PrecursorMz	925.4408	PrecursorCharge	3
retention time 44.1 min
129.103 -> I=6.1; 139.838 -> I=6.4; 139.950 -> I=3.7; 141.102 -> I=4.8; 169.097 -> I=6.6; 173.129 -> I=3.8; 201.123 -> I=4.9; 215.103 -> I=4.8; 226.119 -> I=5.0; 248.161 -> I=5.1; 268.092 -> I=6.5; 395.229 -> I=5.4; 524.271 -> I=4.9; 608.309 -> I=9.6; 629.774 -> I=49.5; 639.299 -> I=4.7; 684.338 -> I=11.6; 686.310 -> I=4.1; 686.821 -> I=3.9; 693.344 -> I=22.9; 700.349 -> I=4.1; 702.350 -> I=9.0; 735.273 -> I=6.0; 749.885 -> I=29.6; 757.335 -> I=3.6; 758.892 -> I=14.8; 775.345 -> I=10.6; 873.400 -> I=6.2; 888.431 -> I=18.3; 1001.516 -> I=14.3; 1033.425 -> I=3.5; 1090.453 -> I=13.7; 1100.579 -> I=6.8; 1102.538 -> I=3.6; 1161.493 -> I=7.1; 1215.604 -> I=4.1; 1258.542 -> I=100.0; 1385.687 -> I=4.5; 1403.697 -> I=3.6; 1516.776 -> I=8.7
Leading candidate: ISDDSKEIIVDSTLPAGC(cam)SFDEFTK
Conf.: confident, 99%
Chemical formula: C120H188N28O45S
Monoisotopic mass: 2773.3004 Da
Intensity explained: 89%
Cleavages seen: 16 of 24
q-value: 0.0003
Protein match: Cofilin-1A (cofA, P0DJ26)
Organism: Dictyostelium discoideum
Peaks accounted for:
248.161,y2
395.229,y3
524.271,y4
639.299,y5
873.400,y7
1033.425,y8
1090.453,y9
1161.493,y10
1258.542,y11
629.774,y11^2
201.123,b2
775.345,b7
888.431,b8
1001.516,b9
1100.579,b10
1215.604,b11
608.309,b11^2
1403.697,b13
702.350,b13^2
1516.776,b14
758.892,b14^2
129.103,y1-18
757.335,b7-18
1385.687,b13-18
693.344,b13-18^2
749.885,b14-18^2
173.129,a2
141.102,internal PA-28
169.097,internal PA
215.103,internal VD
226.119,internal PAG

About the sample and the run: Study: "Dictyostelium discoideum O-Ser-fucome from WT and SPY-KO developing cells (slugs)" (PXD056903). Sample from Dictyostelium discoideum. The digestion used trypsin. Spectra were recorded on Q Exactive Plus using HCD fragmentation.